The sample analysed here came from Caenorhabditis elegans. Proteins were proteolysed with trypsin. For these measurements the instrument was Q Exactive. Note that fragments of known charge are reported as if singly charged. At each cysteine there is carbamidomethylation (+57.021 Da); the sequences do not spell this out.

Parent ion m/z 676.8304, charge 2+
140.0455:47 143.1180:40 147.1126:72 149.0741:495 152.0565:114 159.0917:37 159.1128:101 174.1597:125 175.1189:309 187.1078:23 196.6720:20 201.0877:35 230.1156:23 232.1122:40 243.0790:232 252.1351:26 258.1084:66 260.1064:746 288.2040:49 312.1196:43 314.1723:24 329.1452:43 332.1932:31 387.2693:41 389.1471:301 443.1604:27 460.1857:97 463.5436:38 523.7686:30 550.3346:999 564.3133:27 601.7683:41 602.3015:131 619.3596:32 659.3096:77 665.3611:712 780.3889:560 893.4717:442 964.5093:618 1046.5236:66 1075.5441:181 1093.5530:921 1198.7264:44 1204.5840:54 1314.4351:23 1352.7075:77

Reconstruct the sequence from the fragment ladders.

With m/z 676.8304 and charge 2+, the precursor has a neutral mass of 1351.646 Da.

Beginning at water plus a proton (19.018), read the y ions from the C-terminus:
y1 175.1189: +156.1011 = R
y2 288.2040: +113.0851 = L/I
y3 387.2693: +99.0653 = V
y4 550.3346: +163.0653 = Y
y5 665.3611: +115.0265 = maybe D
y6 780.3889: +115.0278 = D
y7 893.4717: +113.0828 = L/I
y8 964.5093: +71.0376 = A
y9 1093.5530: +129.0437 = E
From the final y ion to the full peptide (MH+): 259.10 = tentatively C(+57.02) + V, or M + Q, order unknown

The b ions, taken from the N-terminus, build up from a proton (1.007):
b2 260.1064: +259.0991 = tentatively C(+57.02) + V, or M + Q, order unknown
b3 389.1471: +129.0407 = E
b4 460.1857: +71.0386 = A

What the steps support is [259.0991 Da]EALD[115.0265 Da]YVLR; they leave the rest open. Leu and Ile weigh the same, so both are written L.

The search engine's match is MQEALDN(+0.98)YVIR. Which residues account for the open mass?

259.0991: MQ, 259.099 by calculation
115.0265: N(+0.98), 115.027 by calculation
Calculated mass 1351.644 Da; observed 1351.646 Da.

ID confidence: high
Marked peaks: y1+ 175.1189; y2+ 288.2040; y3+ 387.2693; y4+ 550.3346; y5+ 665.3611; y6+ 780.3889; y7+ 893.4717; y8+ 964.5093; y9+ 1093.5530; b2+ 260.1064; b3+ 389.1471; b4+ 460.1857; y9-H2O+ 1075.5441; y10-NH3+ 1204.5840; y10-H2O++ 602.3015; b2-NH3+ 243.0790; b4-NH3+ 443.1604; a2+ 232.1122; EA internal 201.0877; QE-CO internal 230.1156; QE internal 258.1084; EAL internal 314.1723; QEA internal 329.1452